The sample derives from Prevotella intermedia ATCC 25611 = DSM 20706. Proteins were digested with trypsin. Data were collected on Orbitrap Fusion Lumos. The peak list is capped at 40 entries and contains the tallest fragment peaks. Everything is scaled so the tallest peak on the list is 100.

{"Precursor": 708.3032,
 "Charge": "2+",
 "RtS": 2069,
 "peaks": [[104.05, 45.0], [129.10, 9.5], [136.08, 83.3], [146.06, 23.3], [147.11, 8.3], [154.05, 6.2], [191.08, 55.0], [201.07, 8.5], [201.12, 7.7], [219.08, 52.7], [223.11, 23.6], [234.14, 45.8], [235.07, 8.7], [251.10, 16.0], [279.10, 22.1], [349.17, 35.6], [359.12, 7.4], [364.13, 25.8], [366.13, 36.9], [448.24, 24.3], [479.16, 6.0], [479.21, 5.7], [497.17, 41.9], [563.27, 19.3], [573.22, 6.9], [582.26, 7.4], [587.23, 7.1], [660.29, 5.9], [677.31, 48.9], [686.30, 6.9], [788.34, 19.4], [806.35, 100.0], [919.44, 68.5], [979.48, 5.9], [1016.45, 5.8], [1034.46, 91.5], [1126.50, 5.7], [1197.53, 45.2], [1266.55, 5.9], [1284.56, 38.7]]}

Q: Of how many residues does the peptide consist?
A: The peptide is 12 residues long.

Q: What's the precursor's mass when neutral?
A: By the relation M = (m/z − 1.00728) × 2, M is 1414.592 Da.

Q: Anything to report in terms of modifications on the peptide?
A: No, nothing to report.

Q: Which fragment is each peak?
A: [(147.11, "y1"), (234.14, "y2"), (349.17, "y3"), (448.24, "y4"), (563.27, "y5"), (677.31, "y6"), (806.35, "y7"), (919.44, "y8"), (1034.46, "y9"), (1197.53, "y10"), (1284.56, "y11"), (219.08, "b2"), (497.17, "b4"), (129.10, "y1-18"), (660.29, "y6-17"), (788.34, "y7-18"), (1016.45, "y9-18"), (1266.55, "y11-18"), (201.07, "b2-18"), (364.13, "b3-18"), (479.16, "b4-18"), (191.08, "a2"), (223.11, "internal SY-28"), (251.10, "internal SY"), (279.10, "internal YD"), (359.12, "internal END"), (366.13, "internal SYD"), (479.21, "internal SYDI"), (104.05, "immonium M"), (136.08, "immonium Y")]

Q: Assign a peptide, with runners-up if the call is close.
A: MSYDIENDVDSK
How sure: secure, 99%
Other candidates: nothing close

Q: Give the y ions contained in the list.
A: y1, y2, y3, y4, y5, y6, y7, y8, y9, y10 and y11.

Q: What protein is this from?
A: TonB-dependent receptor (CTM58_07905, A0A2M8TVP5), residues 135 to 146 (other genes whose proteins hold it: 8).